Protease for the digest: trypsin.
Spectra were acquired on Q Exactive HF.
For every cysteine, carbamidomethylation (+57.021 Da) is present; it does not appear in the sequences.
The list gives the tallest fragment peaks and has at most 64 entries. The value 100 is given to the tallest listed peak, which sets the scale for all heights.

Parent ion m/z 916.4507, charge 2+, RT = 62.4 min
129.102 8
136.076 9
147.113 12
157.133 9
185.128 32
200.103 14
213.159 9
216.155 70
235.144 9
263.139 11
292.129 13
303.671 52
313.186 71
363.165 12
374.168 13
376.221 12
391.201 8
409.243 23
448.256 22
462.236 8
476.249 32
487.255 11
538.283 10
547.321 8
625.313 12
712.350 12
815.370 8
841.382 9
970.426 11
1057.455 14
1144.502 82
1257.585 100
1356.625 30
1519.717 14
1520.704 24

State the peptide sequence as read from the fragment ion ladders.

Precursor neutral mass is 1830.887 Da (m/z 916.4507, charge state 2+).

y ladder, read from the C-terminal end, beginning with water plus a proton (19.018):
y1 147.113: +128.095 = K
y3 409.243: +262.130 = a gap, perhaps V + Y
y4 538.283: +129.040 = E
y5 625.313: +87.030 = S
y6 712.350: +87.037 = S
y7 841.382: +129.032 = E
y8 970.426: +129.044 = E
y9 1057.455: +87.029 = S
y10 1144.502: +87.047 = S
y11 1257.585: +113.083 = L/I
y13 1519.717: +262.132 = a gap, perhaps V + Y
Beyond the last y ion, up to the whole peptide (MH+): 312.18 = residues not identified by this step

In the b series, reading runs from the N-terminus and begins at a proton (1.007):
b2 185.128: +184.121 = a gap, perhaps A + L/I
b3 313.186: +128.058 = Q
b4 476.249: +163.063 = Y

Across the two ladders, b 476.249 to the complement of y 1257.585: 99.07 = V

From these steps alone: <gap 184.121>QYVLSSEESSE<gap 262.130>K. Each L may be isoleucine.

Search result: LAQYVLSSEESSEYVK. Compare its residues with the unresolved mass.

184.121: LA, 184.121 by calculation
262.130: YV, 262.132 by calculation
The peptide's calculated mass is 1830.889 Da.

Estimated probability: 99%
Labelled peaks: y1-H2O 129.10, imm Y 136.08, y1 147.11, a2 157.13, b2 185.13, int(AQ) 200.10, int(VL) 213.16, int(YV-CO) 235.14, int(YV) 263.14, int(QY) 292.13, b3 313.19, int(AQY) 363.17, int(YVL) 376.22, y3 409.24, a4 448.26, int(AQYV) 462.24, b4 476.25, y4 538.28, y5 625.31, y6 712.35, y14-H2O++ 815.37, y7 841.38, y8 970.43, y9 1057.46, y10 1144.50, y11 1257.59, y13 1519.72